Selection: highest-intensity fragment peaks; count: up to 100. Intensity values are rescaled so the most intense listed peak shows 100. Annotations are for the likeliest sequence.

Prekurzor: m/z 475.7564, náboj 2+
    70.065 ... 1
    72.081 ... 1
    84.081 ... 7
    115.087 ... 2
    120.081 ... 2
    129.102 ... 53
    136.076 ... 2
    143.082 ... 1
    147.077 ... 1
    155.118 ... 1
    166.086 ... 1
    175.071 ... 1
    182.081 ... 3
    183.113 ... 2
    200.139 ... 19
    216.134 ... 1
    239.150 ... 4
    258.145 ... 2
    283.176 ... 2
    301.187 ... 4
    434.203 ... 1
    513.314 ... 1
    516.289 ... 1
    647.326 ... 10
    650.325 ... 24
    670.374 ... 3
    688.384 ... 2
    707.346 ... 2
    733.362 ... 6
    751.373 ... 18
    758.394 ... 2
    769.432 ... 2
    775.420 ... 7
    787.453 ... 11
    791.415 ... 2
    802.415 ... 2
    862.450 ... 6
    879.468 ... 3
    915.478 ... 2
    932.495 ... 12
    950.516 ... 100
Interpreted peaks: 182.081 y1 | 650.325 y5 | 751.373 y6 | 879.468 y7 | 200.139 b2 | 301.187 b3 | 769.432 b7 | 733.362 y6-H2O | 862.450 y7-NH3 | 183.113 b2-NH3 | 283.176 b3-H2O | 70.065 P immonium | 84.081 K-NH3 immonium | 136.076 Y immonium
Top candidate: AKTPRNTY (99%)
Modifications: none
Formula: C41H67N13O13
Monoisotopic mass: 949.4981 Da
Precursor error: +0.1 ppm
Intensity explained: 30%
Organism: Homo sapiens
Precursor neutral mass: 949.498 Da
Order taken from the database: P4-T7

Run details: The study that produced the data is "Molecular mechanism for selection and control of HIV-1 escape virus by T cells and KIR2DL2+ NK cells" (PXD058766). The study's record names Homo sapiens and Human immunodeficiency virus 1. Sample conditions: strain: CD4.221-C*12:02; material: B lymphoblastoid cells; treatment: HIV-1 NL4-3 PolV472A infection; genotype: virus Pol V472A mutant; time: 3 days post infection; extract: HLA class I peptides (W6/32 immunoprecipitation); fraction: odd fraction pool. Undigested sample; no protease applied. The data come from Q Exactive HF.